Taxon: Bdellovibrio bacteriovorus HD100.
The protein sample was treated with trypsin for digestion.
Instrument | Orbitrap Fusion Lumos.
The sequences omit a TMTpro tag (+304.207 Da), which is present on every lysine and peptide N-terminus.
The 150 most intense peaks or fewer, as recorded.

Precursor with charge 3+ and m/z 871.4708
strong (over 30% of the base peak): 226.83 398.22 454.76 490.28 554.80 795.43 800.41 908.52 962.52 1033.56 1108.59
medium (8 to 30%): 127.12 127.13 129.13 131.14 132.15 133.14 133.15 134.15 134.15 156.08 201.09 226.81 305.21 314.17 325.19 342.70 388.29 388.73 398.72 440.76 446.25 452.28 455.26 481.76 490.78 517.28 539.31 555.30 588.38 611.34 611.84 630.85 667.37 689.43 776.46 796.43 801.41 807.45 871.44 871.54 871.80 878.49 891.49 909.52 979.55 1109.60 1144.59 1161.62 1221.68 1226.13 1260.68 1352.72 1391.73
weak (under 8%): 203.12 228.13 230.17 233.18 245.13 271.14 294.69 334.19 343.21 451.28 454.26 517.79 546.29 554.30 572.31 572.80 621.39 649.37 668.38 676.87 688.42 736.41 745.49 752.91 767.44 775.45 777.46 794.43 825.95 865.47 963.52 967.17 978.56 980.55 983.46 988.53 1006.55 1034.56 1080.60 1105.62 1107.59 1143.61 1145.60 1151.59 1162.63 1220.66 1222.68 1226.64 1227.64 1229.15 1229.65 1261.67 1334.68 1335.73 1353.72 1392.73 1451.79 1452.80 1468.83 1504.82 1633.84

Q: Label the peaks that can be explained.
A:
m/z 156.08: y1+
m/z 588.38: y2+
m/z 294.69: y2++
m/z 689.43: y3+
m/z 776.46: y4+
m/z 388.73: y4++
m/z 891.49: y5+
m/z 446.25: y5++
m/z 962.52: y6+
m/z 481.76: y6++
m/z 1033.56: y7+
m/z 517.28: y7++
m/z 1161.62: y8+
m/z 1260.68: y9+
m/z 630.85: y9++
m/z 1391.73: y10+
m/z 1504.82: y11+
m/z 752.91: y11++
m/z 1633.84: y12+
m/z 452.28: b1+
m/z 539.31: b2+
m/z 667.37: b3+
m/z 795.43: b4+
m/z 908.52: b5+
m/z 979.55: b6+
m/z 1108.59: b7+
m/z 1221.68: b8+
m/z 1352.72: b9+
m/z 1451.79: b10+
m/z 1143.61: y8-H2O+
m/z 1144.59: y8-NH3+
m/z 572.31: y8-H2O++
m/z 572.80: y8-NH3++
m/z 649.37: b3-H2O+
m/z 1220.66: b17-NH3++
m/z 767.44: a4+
m/z 1080.60: a7+
m/z 865.47: precursor-H2O+++
m/z 201.09: int. AE
m/z 228.13: int. VQ
m/z 245.13: int. LM
m/z 271.14: int. QAA
m/z 314.17: int. IAE
m/z 621.39: int. STK
m/z 736.41: int. DSTK
m/z 305.21: cleaved tag
m/z 127.12: tag reporter
m/z 127.13: tag reporter
m/z 129.13: tag reporter
m/z 131.14: tag reporter
m/z 132.15: tag reporter
m/z 133.14: tag reporter
m/z 133.15: tag reporter
m/z 134.15: tag reporter
m/z 134.15: tag reporter
m/z 517.79: y7++ 13C
m/z 668.38: b3+ 13C
m/z 777.46: y4+ 13C
m/z 796.43: b4+ 13C
m/z 909.52: b5+ 13C
m/z 963.52: y6+ 13C
m/z 980.55: b6+ 13C
m/z 1034.56: y7+ 13C
m/z 1109.60: b7+ 13C
m/z 1145.60: y8-NH3+ 13C
m/z 1222.68: b8+ 13C
m/z 1353.72: b9+ 13C
m/z 1392.73: y10+ 13C
m/z 1452.80: b10+ 13C

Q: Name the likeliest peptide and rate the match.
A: FSQQIAELMVQAADSTKH
P(correct): 0.99

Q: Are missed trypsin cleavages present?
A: The missed-cleavage count is 1, with no cut after K17.

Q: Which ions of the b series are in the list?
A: b1, b2, b3, b4, b5, b6, b7, b8, b9 and b10.